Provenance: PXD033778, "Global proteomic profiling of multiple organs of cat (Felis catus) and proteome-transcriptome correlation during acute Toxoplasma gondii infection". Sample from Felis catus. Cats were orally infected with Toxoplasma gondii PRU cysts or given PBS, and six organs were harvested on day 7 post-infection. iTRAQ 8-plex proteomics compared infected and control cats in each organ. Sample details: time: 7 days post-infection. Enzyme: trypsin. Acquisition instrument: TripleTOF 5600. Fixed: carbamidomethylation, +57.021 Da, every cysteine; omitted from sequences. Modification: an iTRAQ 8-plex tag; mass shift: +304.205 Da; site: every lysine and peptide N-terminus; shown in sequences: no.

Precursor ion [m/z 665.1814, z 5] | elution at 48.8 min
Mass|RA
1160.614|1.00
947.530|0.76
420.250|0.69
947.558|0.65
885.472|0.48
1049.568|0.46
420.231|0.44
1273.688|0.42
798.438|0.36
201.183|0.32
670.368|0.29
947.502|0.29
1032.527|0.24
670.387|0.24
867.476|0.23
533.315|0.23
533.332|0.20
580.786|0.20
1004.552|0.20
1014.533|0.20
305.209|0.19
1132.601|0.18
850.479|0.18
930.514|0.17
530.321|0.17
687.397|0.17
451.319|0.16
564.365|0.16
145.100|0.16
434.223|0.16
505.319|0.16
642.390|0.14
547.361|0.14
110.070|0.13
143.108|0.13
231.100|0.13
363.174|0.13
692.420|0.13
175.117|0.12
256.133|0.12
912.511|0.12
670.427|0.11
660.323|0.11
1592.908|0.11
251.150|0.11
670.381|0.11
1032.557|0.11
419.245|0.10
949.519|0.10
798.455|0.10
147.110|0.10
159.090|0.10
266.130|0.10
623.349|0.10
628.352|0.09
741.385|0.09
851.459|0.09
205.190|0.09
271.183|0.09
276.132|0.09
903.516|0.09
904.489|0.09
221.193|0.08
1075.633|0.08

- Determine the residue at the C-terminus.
  It is arginine (R).

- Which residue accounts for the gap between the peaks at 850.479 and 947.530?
  With a residue mass of 97.053, proline (P) matches the gap of 97.051.

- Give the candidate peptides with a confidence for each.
  DIHQSFQLLLTEVNKPGTQYLLR
Confidence: almost certain

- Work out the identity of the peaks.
  - 1160.614: b7
- 947.530: y8
- 885.472: b5
- 420.231: b1
- 1273.688: b8
- 798.438: b4
- 1032.527: b6
- 867.476: b5-18
- 533.332: b2
- 1004.552: a6
- 1014.533: b6-18
- 1132.601: a7
- 850.479: y7
- 930.514: y21^3+
- 505.319: a2
- 642.390: a3
- 110.070: imm H
- 692.420: y5
- 175.117: y1
- 251.150: int(IH)
- 670.381: b3
- 628.352: b8-18^2+
- 276.132: int(FQ)
- 903.516: y13-17^2+

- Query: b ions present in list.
  b1, b2, b3, b4, b5, b6, b7 and b8.

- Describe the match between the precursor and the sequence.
  Calc. m/z 665.1814, error 0.0 ppm.

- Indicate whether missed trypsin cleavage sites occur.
  None were missed.